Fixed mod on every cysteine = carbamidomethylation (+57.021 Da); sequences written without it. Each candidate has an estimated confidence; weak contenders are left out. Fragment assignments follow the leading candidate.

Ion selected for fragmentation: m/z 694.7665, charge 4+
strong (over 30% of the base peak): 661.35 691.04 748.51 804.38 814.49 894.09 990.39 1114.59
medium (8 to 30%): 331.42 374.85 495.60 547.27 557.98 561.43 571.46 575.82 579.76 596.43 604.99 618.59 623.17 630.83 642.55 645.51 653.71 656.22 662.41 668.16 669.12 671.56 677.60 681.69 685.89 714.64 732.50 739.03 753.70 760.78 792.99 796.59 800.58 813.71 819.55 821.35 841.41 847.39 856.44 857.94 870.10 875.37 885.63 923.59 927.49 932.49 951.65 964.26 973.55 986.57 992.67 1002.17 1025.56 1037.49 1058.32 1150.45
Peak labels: 992.67 y8; 561.43 y9++; 691.04 y12++; 894.09 y15++; 951.65 y16++; 804.38 b6; 875.37 b7; 990.39 b8; 1150.45 b9; 575.82 b9++; 1114.59 b19-H2O++; 661.35 a5; 748.51 y6 or y13++
Proposed peptide: WRCDADADCMDGSDEEDCGTRVR (90%)
PTMs: only the fixed ones
Calculated mass: 2775.0378 Da
Precursor mass error: -0.3 ppm
Explained intensity: 41%
Bond coverage: 7 of 22
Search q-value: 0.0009
Source protein: Prolow-density lipoprotein receptor-related protein 1 isoform X1 (LRP1, A0A6J0SDP0)
Observed mass: 2775.037 Da
Order not fixed by the main ion series: W1-D6, M10-D11, G12-D14, E16-R23

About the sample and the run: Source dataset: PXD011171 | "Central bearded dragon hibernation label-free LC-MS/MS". The material is from Pogona vitticeps. Cleavage enzyme: trypsin. Mass spectrometer: Orbitrap Fusion Lumos. Low-resolution MS/MS; allow 0.5 m/z on fragment masses.